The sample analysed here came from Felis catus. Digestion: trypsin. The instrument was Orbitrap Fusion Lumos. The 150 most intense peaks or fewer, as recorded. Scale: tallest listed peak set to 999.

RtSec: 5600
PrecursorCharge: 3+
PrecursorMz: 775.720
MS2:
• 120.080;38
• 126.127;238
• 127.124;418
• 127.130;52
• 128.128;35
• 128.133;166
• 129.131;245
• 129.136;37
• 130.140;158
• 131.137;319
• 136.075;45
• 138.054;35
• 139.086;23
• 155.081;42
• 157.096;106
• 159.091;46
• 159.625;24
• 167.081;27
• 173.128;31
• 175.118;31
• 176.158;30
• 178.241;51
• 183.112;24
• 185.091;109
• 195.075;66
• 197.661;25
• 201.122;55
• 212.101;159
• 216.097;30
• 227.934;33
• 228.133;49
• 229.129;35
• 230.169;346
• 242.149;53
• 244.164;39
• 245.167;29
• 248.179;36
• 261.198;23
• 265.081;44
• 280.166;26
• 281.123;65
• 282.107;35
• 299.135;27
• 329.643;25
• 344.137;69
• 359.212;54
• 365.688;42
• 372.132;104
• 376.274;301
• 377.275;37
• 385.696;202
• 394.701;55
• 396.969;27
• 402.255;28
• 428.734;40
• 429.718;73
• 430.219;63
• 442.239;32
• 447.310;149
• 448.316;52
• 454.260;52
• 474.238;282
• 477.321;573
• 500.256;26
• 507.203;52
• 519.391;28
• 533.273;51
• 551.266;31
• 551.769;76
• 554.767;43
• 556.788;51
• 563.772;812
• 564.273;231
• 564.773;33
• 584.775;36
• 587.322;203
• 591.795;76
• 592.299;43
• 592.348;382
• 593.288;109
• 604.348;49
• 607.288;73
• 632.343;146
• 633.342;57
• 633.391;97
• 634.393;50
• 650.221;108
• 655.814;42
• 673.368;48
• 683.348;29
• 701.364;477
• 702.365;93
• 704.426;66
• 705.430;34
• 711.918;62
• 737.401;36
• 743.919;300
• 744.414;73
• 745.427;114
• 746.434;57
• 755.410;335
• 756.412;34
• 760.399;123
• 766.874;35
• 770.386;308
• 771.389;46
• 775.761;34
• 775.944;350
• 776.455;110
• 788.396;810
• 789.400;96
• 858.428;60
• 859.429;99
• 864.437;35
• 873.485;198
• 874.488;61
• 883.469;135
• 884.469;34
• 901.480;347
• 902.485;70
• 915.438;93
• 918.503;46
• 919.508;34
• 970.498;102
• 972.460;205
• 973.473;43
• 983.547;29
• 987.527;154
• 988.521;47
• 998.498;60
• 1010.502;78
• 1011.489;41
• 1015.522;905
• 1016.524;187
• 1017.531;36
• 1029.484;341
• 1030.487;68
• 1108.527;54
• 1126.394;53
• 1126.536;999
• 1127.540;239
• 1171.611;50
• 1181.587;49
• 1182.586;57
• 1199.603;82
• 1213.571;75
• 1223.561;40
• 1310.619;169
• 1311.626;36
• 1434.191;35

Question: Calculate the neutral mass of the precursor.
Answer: A neutral mass of 2324.138 Da follows from (m/z − 1.00728) × 3.

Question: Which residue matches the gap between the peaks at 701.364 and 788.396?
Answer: Between the peaks lies a gap of 87.032, matching serine (S), for which the residue mass is 87.032.

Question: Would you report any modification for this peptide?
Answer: Yes, report a TMT 6/10/11-plex tag on the N-terminus, carbamidomethylation on C13 and a TMT 6/10/11-plex tag on K17.

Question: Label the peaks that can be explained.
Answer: 376.27 y1; 477.32 y2; 592.35 y3; 755.41 y4; 915.44 y5; 972.46 y6; 1029.48 y7; 1126.54 y8; 563.77 y8++; 1213.57 y9; 607.29 y9++; 1310.62 y10; 655.81 y10++; 359.21 b1; 474.24 b2; 587.32 b3; 701.36 b4; 788.40 b5; 901.48 b6; 1015.52 b7; 1199.60 b9; 737.40 y4-H2O; 1108.53 y8-H2O; 554.77 y8-H2O++; 683.35 b4-H2O; 770.39 b5-H2O; 883.47 b6-H2O; 998.50 b7-NH3; 1181.59 b9-H2O; 1182.59 b9-NH3; 673.37 a4; 760.40 a5; 873.49 a6; 987.53 a7; 1171.61 a9; 155.08 internal PG; 157.10 internal PS-CO; 167.08 internal PS-H2O; 173.13 internal SL-CO; 183.11 internal SL-H2O; 185.09 internal PS; 201.12 internal SL; 212.10 internal NP; 228.13 internal LN; 281.12 internal NPS-H2O; 299.14 internal NPS; 372.13 internal PGGC[Carbamidomethyl]; 650.22 internal PGGC[Carbamidomethyl]YD; 136.08 imm Y; 230.17 whole tag; 126.13 reporter ion; 127.12 reporter ion; 127.13 reporter ion; 128.13 reporter ion; 128.13 reporter ion; 129.13 reporter ion; 129.14 reporter ion; 130.14 reporter ion; 131.14 reporter ion; 377.28 y1 13C; 564.27 y8++ 13C; 564.77 y8++ 13C2; 702.37 b4 13C; 756.41 y4 13C; 771.39 b5-H2O 13C; 789.40 b5 13C; 874.49 a6 13C; 884.47 b6-H2O 13C; 902.49 b6 13C; 1016.52 b7 13C; 1017.53 b7 13C2; 1030.49 y7 13C; 1127.54 y8 13C; 1311.63 y10 13C

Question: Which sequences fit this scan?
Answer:
1. [TMT6plex]-EDLNSLNPSPGGC[Carbamidomethyl]YDTK[TMT6plex] (prob. 99%)